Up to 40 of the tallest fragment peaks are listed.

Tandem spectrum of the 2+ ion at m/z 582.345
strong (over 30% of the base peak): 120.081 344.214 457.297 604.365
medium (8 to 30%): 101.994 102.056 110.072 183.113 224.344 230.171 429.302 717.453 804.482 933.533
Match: [+229.1629]-NLFLSEVL (99%)
Modifications: a TMT 6/10/11-plex tag on the N-terminus
Calculated mass: 1162.6801 Da
Backbone bonds with an ion: 6 of 7
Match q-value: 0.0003
From protein: 4-aminobutyrate aminotransferase, mitochondrial isoform X1 (abat, A0AC58IH31)
Position in protein: 389-396
Protein's organism: Danio rerio
Observed mass: 1162.675 Da
Specificity: one end was not made by the enzyme
Identified fragments: 344.214 (b1), 457.297 (b2), 604.365 (b3), 717.453 (b4), 804.482 (b5), 933.533 (b6), 429.302 (a2), 102.056 (imm(E)), 120.081 (imm(F)), 230.171 (intact tag)

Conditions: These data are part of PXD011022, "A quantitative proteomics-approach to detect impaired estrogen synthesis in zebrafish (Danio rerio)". Sample species: Danio rerio. The sample: material: liver; time: 21 days exposure. enzyme=trypsin. The spectra were recorded on Q Exactive.